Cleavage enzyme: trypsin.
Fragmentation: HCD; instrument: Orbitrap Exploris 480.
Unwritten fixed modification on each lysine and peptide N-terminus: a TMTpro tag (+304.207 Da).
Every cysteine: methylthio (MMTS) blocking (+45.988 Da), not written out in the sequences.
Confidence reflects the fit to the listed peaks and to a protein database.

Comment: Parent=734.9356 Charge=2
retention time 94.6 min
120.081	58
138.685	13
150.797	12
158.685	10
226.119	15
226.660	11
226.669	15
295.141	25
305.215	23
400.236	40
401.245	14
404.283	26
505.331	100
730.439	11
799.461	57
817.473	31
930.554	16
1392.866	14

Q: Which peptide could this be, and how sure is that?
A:
1) VTPQSLFILF [99%]

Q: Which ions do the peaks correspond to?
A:
* 120.081 = imm. F
* 226.119 = internal PQ
* 305.215 = intact tag
* 404.283 = b1
* 505.331 = b2
* 730.439 = b4
* 799.461 = b5-H2O
* 817.473 = b5
* 930.554 = b6

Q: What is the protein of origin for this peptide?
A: Polypyrimidine tract-binding protein 1 (PTBP1, P26599), residues 375 to 384.